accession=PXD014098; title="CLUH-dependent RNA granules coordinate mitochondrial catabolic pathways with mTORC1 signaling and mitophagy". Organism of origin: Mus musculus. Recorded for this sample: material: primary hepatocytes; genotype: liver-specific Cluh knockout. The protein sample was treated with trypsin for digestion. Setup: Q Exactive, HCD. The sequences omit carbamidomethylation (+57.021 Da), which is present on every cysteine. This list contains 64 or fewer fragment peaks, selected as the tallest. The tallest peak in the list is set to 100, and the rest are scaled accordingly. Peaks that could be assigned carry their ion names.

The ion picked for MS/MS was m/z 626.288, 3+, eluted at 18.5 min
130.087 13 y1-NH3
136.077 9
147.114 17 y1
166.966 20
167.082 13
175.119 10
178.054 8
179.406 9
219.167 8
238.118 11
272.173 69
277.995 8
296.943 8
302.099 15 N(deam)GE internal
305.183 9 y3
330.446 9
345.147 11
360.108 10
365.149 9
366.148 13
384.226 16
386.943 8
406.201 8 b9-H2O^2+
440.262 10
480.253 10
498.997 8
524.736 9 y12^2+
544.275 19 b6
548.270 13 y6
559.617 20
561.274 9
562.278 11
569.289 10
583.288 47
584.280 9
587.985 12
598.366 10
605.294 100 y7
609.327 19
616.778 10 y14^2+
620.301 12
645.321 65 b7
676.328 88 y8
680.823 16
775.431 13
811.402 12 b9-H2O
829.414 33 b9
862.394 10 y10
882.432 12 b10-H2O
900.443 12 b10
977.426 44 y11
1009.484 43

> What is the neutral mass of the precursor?
Taking the proton mass 1.00728 off the m/z and then multiplying by 3 gives 1875.842 Da.

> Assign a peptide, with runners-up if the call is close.
KAGGTETPSAN(deam)GEAGGGESAK
Est. probability: 99%

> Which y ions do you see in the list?
y1, y3, y6, y7, y8, y10, y11, y12 and y14.

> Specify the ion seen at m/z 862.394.
mz=862.394; ion=y10; description=the last 10 residues (GEAGGGESAK), charge 1+

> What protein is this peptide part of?
DnaJ homolog subfamily B member 12 (Dnajb12, Q9QYI4), residues 73 to 93.